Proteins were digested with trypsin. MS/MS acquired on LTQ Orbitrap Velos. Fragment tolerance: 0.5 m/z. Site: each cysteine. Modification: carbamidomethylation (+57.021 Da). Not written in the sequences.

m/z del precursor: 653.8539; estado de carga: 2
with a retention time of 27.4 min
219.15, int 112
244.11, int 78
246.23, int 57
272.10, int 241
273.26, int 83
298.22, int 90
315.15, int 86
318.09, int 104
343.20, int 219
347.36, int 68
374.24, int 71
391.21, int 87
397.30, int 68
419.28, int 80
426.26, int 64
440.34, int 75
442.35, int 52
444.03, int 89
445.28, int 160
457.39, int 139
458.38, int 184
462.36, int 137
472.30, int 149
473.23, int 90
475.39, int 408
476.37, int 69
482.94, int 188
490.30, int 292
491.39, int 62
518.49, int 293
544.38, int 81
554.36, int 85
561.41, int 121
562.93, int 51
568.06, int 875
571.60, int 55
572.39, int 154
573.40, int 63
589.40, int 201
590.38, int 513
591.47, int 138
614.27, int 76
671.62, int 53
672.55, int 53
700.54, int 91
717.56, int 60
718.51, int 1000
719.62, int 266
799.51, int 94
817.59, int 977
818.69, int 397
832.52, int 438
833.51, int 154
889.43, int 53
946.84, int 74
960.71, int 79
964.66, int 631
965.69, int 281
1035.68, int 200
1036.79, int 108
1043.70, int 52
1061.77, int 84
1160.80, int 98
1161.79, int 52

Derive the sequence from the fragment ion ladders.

Precursor: m/z 653.8539; charge: 2+; neutral mass: 1305.693 Da.

We read the y series from the C-terminus, starting from water plus a proton (19.018):
y2 246.23: +227.21 = a gap, perhaps A + R, or K/Q + V, or L/I + N
y3 347.36: +101.13 = T
y4 475.39: +128.03 = K/Q
y5 590.38: +114.99 = D
y6 718.51: +128.13 = K/Q
y7 817.59: +99.08 = V
y8 964.66: +147.07 = F
y9 1035.68: +71.02 = A
Subtract the last y ion from the whole peptide (MH+): 271.02 = a gap, perhaps D + R

b ions, from the N-terminus, starting at a proton (1.007):
b 272.10: +271.09 = a gap, perhaps D + R
b 343.20: +71.10 = A
b 490.30: +147.10 = F
b 589.40: +99.10 = V
b 717.56: +128.16 = K/Q
b 832.52: +114.96 = D
b 960.71: +128.19 = K/Q
b 1160.80: +200.09 = a gap, perhaps A + E, or L/I + S, or T + V
MH+ minus water minus the last b ion: 127.89 = K/Q

b 1160.80 plus y 246.23 differs from the neutral mass plus two protons by 99.32 = V

These steps get as far as <271.09>AFV(K/Q)D(K/Q)TV(K/Q), leaving the gaps open.

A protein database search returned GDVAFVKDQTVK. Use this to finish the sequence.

GDV weighs 271.117, for the gap of 271.09.
Total: 1305.693 Da calculated, 1305.693 Da from the precursor.

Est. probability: 0.99
Peak annotations: 718.51 is y6, 817.59 is y7, 568.06 is y10^2+, 964.66 is y8, 590.38 is y5, 832.52 is b8, 475.39 is y4, 818.69 is y7 isotope, 518.49 is y9^2+, 490.30 is b5, 965.69 is y8 isotope, 719.62 is y6 isotope, 272.10 is b3, 343.20 is b4, 589.40 is b6, 1035.68 is y9, 482.94 is y8^2+, 458.38 is y4-17, 833.51 is b8 isotope, 472.30 is b5-18, 457.39 is y4-18, 591.47 is y5 isotope, 462.36 is a5, 561.41 is a6, 1036.79 is y9 isotope, 1160.80 is b11, 799.51 is y7-18, 700.54 is y6-18 or b7-17, 960.71 is b9, 244.11 is a3, 476.37 is y4 isotope, 347.36 is y3, 491.39 is b5 isotope, 717.56 is b7, 246.23 is y2, 1043.70 is b10-18, 1161.79 is b11 isotope